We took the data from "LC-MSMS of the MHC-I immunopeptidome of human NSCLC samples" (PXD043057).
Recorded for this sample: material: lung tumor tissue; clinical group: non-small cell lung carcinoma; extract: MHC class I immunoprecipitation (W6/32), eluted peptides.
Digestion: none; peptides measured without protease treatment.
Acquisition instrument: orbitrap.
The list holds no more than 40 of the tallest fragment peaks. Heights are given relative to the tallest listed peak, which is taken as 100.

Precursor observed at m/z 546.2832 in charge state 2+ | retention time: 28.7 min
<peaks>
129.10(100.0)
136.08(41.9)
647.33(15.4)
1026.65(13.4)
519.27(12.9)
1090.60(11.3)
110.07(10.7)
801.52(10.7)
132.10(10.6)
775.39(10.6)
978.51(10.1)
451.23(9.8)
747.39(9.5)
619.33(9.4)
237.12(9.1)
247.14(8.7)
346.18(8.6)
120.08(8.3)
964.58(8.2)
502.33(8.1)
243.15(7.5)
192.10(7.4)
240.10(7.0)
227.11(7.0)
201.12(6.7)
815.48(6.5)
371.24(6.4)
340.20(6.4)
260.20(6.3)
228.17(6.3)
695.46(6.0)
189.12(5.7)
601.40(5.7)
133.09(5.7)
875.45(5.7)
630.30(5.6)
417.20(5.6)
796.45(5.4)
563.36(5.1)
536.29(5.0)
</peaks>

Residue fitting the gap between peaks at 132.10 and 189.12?
Peak-to-peak difference 57.02; matches glycine (G), residue mass 57.02.

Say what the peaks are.
132.10: y1 +L, 189.12: y2 +G, 519.27: b4, 647.33: b5 +Q, 775.39: b6 +Q, 227.11: b2-NH3, 630.30: b5-NH3, 619.33: a5, 747.39: a6, 120.08: imm. F

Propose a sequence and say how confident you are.
* SRFQQQQGL | 99%
Probable second peptide in the scan: KYSLVKNKI/2 at m/z 546.84, with 260.20: y2, 502.33: y4, 601.40: y5, 801.52: y7, 964.58: y8